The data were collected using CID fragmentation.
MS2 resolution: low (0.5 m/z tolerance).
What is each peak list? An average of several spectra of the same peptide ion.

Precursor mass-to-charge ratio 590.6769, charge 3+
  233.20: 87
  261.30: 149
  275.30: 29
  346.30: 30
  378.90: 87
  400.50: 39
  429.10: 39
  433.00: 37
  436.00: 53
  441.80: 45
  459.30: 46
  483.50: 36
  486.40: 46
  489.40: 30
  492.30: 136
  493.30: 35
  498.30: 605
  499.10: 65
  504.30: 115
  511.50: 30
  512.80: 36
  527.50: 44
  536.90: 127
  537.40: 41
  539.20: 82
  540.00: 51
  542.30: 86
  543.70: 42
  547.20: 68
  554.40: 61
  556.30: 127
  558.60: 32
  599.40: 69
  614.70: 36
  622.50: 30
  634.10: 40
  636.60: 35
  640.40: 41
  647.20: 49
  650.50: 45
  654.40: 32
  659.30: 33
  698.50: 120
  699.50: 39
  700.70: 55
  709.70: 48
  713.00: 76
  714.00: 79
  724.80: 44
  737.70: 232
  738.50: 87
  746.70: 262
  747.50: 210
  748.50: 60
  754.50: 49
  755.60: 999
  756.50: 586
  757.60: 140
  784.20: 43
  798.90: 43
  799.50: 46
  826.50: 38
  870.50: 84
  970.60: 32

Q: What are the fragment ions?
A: y3 at 275.30, y4 at 346.30, y5 at 459.30, y8 at 756.50, y8 2+ at 378.90, y9 at 870.50, y10 2+ at 486.40, y11 2+ at 536.90, y14 2+ at 650.50, y16 2+ at 755.60, b2 at 261.30, b5 at 542.30, b6 at 599.40, b7 at 698.50, b8 at 799.50, b11 2+ at 556.30, y6-H2O at 554.40, y16-H2O 2+ at 746.70, a2 at 233.20, b7 isotope at 699.50, y8 isotope at 757.60

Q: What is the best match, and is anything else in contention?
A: IFPLAGVTTNPSIIAAGK, 0.99

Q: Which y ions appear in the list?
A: y3, y4, y5, y8, y9, y10, y11, y14 and y16.